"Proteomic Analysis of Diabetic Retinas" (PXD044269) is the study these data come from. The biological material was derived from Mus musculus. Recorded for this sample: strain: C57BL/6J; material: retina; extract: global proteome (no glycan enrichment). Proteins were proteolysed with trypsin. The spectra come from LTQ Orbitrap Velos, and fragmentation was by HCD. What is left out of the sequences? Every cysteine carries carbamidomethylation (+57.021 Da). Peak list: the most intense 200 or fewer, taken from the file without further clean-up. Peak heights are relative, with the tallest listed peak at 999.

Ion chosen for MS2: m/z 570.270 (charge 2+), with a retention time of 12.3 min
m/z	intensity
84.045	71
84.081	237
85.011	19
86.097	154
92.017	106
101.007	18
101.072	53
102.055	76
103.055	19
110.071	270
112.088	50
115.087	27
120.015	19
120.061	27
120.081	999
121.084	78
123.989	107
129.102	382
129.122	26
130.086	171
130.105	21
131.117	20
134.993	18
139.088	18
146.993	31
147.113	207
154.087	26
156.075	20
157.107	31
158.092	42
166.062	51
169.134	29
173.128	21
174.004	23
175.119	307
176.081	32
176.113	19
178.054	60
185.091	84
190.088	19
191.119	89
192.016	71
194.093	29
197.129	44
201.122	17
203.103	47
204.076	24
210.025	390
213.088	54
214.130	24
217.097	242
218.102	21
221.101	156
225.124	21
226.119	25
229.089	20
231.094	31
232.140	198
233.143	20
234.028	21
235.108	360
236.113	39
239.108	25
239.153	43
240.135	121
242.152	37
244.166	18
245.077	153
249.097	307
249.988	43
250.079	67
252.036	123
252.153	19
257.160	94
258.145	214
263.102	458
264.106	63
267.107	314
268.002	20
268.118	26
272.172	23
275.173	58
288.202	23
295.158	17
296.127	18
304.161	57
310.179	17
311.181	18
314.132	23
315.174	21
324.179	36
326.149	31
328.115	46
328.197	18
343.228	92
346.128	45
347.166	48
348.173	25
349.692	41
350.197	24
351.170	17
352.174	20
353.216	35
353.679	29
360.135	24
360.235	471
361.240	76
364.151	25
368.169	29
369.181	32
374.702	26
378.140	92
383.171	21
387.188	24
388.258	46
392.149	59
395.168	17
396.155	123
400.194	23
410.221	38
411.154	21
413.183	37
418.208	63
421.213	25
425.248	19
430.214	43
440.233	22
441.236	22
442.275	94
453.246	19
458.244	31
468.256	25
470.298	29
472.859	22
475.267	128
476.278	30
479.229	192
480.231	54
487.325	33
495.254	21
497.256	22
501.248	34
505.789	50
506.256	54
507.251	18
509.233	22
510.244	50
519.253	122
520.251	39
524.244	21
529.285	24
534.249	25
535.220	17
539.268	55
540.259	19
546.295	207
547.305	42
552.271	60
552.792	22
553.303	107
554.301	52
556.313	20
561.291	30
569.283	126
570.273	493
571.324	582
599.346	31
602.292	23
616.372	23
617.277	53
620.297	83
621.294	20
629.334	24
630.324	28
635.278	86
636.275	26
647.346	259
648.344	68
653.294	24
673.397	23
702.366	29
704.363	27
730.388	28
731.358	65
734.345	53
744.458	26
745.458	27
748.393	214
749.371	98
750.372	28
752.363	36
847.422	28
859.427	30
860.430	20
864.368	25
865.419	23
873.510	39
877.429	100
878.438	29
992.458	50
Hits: {"FDETTADGRK": "near certain"}
Mods: none; Molecular formula: C47H74N14O19; Calculated monoisotopic mass: 1138.5255 Da; Matched intensity: 38%; Bond coverage: 8 of 9; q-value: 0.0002; Source protein: Fatty acid-binding protein 5 (Fabp5, Q05816); Taxon: Mus musculus; Precursor neutral mass: 1138.525 Da; Residues whose order the peaks leave open: G8-R9
Ions assigned: 84.045 imm. E-H2O | 84.081 imm. K-NH3 | 102.055 imm. E | 112.088 imm. R-NH3 | 120.081 imm. F | 121.084 imm. F isotope | 129.102 y1-H2O | 130.086 y1-NH3 | 130.105 y1-H2O isotope | 147.113 y1 | 235.108 a2 | 236.113 a2 isotope | 263.102 b2 | 264.106 b2 isotope | 315.174 y6-H2O++ | 324.179 y6++ | 360.235 y3 | 361.240 y3 isotope | 364.151 a3 | 374.702 y7++ | 392.149 b3 | 400.194 internal ADGR | 430.214 y8-H2O++ | 458.244 y4-NH3 | 475.267 y4 | 546.295 y5 | 570.273 precursor++ | 629.334 y6-H2O | 630.324 y6-NH3 | 647.346 y6 | 648.344 y6 isotope | 730.388 y7-H2O | 731.358 y7-NH3 | 748.393 y7 | 859.427 y8-H2O | 860.430 y8-H2O isotope | 877.429 y8 | 878.438 y8 isotope | 992.458 y9